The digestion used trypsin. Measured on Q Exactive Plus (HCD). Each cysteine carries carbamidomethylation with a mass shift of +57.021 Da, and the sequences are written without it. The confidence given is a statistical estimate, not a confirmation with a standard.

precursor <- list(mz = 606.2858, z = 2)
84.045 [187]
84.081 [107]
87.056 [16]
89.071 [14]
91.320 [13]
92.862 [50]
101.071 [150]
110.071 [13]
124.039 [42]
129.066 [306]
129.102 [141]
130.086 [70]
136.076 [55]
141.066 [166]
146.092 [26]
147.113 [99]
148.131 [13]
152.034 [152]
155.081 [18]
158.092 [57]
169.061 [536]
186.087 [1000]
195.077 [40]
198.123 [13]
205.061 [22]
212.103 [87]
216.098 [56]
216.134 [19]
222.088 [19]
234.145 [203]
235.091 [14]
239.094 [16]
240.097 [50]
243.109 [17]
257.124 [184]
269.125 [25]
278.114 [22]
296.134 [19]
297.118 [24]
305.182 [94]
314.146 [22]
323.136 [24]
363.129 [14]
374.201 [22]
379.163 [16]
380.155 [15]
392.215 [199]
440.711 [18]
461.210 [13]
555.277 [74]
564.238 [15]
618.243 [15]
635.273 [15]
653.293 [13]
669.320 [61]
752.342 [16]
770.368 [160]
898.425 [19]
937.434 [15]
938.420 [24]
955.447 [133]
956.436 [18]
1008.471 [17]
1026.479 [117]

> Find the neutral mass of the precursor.
Applying (m/z − 1.00728) × 2 yields 1210.557 Da.

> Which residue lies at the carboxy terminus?
Residue: lysine (K).

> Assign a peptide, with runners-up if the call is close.
#1 GQAGQTNYSASK | 99%

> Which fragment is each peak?
147.113 is y1, 234.145 is y2, 305.182 is y3, 392.215 is y4, 555.277 is y5, 669.320 is y6, 770.368 is y7, 898.425 is y8, 955.447 is y9, 1026.479 is y10, 186.087 is b2, 257.124 is b3, 314.146 is b4, 129.102 is y1-H2O, 130.086 is y1-NH3, 216.134 is y2-H2O, 374.201 is y4-H2O, 440.711 is y8-H2O++, 937.434 is y9-H2O, 938.420 is y9-NH3, 1008.471 is y10-H2O, 169.061 is b2-NH3, 240.097 is b3-NH3, 296.134 is b4-H2O, 297.118 is b4-NH3, 158.092 is a2, 129.066 is int AG, 216.098 is int TN, 278.114 is int NY, 379.163 is int TNY, 84.045 is Q-NH3 immonium, 84.081 is K-NH3 immonium, 87.056 is N immonium, 101.071 is Q immonium, 136.076 is Y immonium

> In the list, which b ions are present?
b2, b3 and b4.

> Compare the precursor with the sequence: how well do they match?
The error is -0.6 ppm, given a calculated m/z of 606.2862.